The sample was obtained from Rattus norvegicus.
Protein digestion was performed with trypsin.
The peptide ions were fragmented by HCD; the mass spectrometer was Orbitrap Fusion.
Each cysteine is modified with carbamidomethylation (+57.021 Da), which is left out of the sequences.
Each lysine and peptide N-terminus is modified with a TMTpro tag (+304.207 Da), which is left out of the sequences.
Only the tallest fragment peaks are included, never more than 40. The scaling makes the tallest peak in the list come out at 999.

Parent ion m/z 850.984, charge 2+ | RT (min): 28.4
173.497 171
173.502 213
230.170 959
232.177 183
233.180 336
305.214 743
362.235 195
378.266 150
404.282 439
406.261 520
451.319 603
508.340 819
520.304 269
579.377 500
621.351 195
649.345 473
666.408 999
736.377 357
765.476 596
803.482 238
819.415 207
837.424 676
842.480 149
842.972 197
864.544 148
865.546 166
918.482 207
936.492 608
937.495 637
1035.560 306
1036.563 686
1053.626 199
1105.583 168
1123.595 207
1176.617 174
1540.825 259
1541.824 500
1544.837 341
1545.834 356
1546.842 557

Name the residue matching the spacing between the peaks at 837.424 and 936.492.
For a gap of 99.068, the match is valine (V), with residue mass 99.068.

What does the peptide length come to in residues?
11 residues.

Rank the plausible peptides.
TNESTVVSAGK 0.99

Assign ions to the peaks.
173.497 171 ?
173.502 213 ?
230.170 959 ?
232.177 183 ?
233.180 336 ?
305.214 743 whole tag
362.235 195 ?
378.266 150 a1
404.282 439 ?
406.261 520 b1
451.319 603 y1
508.340 819 y2
520.304 269 b2
579.377 500 y3
621.351 195 a3
649.345 473 b3
666.408 999 y4
736.377 357 b4
765.476 596 y5
803.482 238 ?
819.415 207 b5-H2O
837.424 676 b5
842.480 149 ?
842.972 197 ?
864.544 148 y6
865.546 166 ?
918.482 207 b6-H2O
936.492 608 b6
937.495 637 b6 M+1
1035.560 306 b7
1036.563 686 ?
1053.626 199 ?
1105.583 168 ?
1123.595 207 ?
1176.617 174 ?
1540.825 259 ?
1541.824 500 ?
1544.837 341 ?
1545.834 356 ?
1546.842 557 ?

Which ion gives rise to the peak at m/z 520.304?
mz=520.304; ion=b2; description=the first 2 residues (TN), charge 1+

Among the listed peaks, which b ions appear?
b1, b2, b3, b4, b5, b6 and b7.

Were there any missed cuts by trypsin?
Missed sites: 0.